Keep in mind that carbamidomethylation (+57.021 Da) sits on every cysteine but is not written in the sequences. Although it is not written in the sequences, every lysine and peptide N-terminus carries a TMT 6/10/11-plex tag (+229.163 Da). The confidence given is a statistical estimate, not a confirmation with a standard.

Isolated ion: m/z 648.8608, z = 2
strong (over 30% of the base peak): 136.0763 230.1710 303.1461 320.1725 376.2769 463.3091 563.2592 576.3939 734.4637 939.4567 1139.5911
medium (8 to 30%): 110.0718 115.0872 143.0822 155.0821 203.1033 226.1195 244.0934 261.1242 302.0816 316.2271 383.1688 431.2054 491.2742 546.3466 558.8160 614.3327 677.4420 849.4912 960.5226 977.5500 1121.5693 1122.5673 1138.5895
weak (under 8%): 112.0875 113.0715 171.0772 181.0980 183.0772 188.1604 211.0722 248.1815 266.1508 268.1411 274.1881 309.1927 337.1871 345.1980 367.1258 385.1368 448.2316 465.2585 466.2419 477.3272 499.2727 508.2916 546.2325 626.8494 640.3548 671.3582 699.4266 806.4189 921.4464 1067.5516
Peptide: not identified
Measured neutral mass: 1295.707 Da

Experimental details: organism=Mus musculus. Sample conditions: strain: C57BL/6J; material: pancreatic islets.